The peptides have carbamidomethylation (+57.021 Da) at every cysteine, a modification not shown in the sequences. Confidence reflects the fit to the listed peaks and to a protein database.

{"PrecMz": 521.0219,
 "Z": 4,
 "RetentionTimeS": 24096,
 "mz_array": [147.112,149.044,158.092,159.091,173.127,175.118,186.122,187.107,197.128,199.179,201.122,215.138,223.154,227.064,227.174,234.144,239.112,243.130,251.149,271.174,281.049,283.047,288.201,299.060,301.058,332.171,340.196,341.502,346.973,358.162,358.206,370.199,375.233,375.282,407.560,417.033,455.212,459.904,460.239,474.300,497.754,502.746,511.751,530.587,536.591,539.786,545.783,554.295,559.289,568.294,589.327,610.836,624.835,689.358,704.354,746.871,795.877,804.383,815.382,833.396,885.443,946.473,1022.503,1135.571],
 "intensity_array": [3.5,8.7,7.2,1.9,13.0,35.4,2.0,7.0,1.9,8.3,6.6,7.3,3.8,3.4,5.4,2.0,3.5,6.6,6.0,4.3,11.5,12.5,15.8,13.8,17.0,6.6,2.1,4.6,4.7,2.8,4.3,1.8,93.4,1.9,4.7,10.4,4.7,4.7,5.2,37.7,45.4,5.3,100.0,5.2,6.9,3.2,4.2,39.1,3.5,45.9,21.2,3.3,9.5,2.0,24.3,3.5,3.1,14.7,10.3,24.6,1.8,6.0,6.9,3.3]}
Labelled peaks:
| m/z | ion |
|---|---|
| 175.118 | y1 |
| 288.201 | y2 |
| 375.233 | y3 |
| 474.300 | y4 |
| 589.327 | y5 |
| 704.354 | y6 |
| 833.396 | y7 |
| 946.473 | y8 |
| 885.443 | b8 |
| 1022.503 | b9 |
| 511.751 | b9++ |
| 341.502 | b9+++ |
| 1135.571 | b10 |
| 568.294 | b10++ |
| 624.835 | b11++ |
| 689.358 | b12++ |
| 459.904 | b12+++ |
| 746.871 | b13++ |
| 804.383 | b14++ |
| 536.591 | b14+++ |
| 158.092 | y1-NH3 |
| 271.174 | y2-NH3 |
| 358.206 | y3-NH3 |
| 815.382 | y7-H2O |
| 502.746 | b9-H2O++ |
| 559.289 | b10-H2O++ |
| 795.877 | b14-NH3++ |
| 173.127 | internal SL-CO |
| 186.122 | internal GK |
| 187.107 | internal VS |
| 199.179 | internal IL-CO |
| 201.122 | internal SL |
| 215.138 | internal LE-CO |
| 223.154 | internal LH-CO |
| 227.174 | internal IL |
| 243.130 | internal LE |
| 251.149 | internal LH |
| 358.162 | internal LED |
| 460.239 | b12+++ M+1 |
Sequence: GGKEEDRLHILEDDVSLR 0.99
Mods: none; Elemental formula: C87H145N27O32; Calculated monoisotopic mass: 2080.0549 Da; Mass error: +1.7 ppm; Matched intensity: 73%; Cleavages seen: 10 of 17; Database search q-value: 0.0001; Protein match: Expressed protein (TRIADDRAFT_64122, B3S3A2); Neutral mass: 2080.058 Da; Order not shown by the fragments: G1-L8

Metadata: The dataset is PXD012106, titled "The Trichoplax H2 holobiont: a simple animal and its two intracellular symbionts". The sample was obtained from Trichoplax sp. H2. The sample: material: whole animals. Digestion was done with trypsin. Which instrument and fragmentation? Q Exactive and HCD.